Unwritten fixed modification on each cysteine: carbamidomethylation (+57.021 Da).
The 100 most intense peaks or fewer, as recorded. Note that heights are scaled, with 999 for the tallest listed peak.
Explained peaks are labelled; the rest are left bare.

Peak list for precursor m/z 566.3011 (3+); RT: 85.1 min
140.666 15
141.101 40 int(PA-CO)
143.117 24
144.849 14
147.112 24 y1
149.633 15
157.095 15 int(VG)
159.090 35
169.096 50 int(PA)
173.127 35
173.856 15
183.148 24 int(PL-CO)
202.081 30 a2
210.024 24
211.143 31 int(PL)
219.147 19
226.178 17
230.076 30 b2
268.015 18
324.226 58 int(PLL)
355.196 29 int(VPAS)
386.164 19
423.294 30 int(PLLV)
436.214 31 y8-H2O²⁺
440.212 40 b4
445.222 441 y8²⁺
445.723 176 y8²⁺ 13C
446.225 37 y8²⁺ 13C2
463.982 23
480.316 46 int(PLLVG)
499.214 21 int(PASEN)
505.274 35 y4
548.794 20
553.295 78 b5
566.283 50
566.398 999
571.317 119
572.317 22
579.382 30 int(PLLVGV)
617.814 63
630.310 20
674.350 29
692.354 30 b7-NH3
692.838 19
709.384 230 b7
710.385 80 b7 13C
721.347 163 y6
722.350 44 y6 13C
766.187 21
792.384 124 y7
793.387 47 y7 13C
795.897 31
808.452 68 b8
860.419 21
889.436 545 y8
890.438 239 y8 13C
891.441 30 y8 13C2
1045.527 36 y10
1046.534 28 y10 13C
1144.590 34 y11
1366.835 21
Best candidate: NDPLLVGVPASENPFK
Match confidence: high
PTMs: none; Theoretical neutral mass: 1695.8832 Da; Precursor mass error: -1.0 ppm; Share of listed intensity explained: 64%; Backbone bonds with an ion: 10 of 15; From protein: Guanine nucleotide-binding protein G(I)/G(S)/G(O) subunit gamma-7 (GNG7, O60262); Position in protein: 45-60; Organism: Homo sapiens; Neutral mass: 1695.881 Da

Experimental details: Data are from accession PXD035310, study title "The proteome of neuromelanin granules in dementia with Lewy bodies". Organism of origin: Homo sapiens. The peptides result from digestion with trypsin. Measured on Orbitrap Fusion Lumos (HCD).